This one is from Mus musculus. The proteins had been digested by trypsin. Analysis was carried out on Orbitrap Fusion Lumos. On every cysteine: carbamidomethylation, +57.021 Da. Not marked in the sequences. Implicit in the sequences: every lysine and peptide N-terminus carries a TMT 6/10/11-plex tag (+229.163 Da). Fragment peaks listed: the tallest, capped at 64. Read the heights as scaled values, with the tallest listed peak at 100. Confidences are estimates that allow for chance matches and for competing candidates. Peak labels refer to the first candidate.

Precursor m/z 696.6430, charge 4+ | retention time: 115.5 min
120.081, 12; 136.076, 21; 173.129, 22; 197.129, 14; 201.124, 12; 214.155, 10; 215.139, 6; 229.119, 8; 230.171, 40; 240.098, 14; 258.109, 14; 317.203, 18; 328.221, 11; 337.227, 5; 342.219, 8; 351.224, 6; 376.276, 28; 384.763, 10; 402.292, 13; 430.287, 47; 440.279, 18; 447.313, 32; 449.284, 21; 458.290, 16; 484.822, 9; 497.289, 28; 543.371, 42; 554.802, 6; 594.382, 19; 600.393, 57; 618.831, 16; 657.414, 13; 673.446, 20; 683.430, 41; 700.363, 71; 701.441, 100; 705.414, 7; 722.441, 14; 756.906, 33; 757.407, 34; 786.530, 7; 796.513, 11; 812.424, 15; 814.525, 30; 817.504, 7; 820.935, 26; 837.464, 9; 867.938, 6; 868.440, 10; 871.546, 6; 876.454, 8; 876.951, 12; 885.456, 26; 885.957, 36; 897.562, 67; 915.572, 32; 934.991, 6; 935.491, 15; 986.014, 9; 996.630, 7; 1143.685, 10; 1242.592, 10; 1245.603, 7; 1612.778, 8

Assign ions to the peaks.
m/z 120.08: imm(F)
m/z 136.08: imm(Y)
m/z 173.13: internal-TV-CO
m/z 197.13: internal-TL-H2O
m/z 201.12: internal-TV
m/z 215.14: internal-TL
m/z 229.12: internal-VE
m/z 230.17: intact tag
m/z 240.10: internal-EQ-H2O
m/z 258.11: internal-EQ
m/z 317.20: b1
m/z 376.28: y1
m/z 402.29: a2
m/z 430.29: b2
m/z 447.31: y2
m/z 497.29: y6++
m/z 543.37: b3
m/z 554.80: y7++
m/z 594.38: y3
m/z 600.39: b4
m/z 618.83: y8++
m/z 673.45: a5
m/z 683.43: b5-H2O
m/z 700.36: y9++
m/z 701.44: b5
m/z 705.41: y4-NH3
m/z 722.44: y4
m/z 756.91: y10++
m/z 757.41: y10++ iso1
m/z 786.53: a6
m/z 796.51: b6-H2O
m/z 812.42: y11-NH3++
m/z 814.53: b6
m/z 820.94: y11++
m/z 837.46: y5
m/z 876.45: y12-H2O++
m/z 876.95: y12-NH3++
m/z 885.46: y12++
m/z 885.96: y12++ iso1
m/z 897.56: b7-H2O
m/z 915.57: b7
m/z 934.99: y13++
m/z 996.63: b8-H2O
m/z 1143.69: b9

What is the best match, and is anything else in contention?
SILGTLTVEQIYQDRDQFAK
ID confidence: confident, 99%

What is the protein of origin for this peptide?
Flotillin-2 (Flot2, Q60634), residues 113 to 132.

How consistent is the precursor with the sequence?
The mass error is +5.7 ppm, as the calculated m/z is 696.6390.

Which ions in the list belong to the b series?
b1, b2, b3, b4, b5, b6, b7 and b9.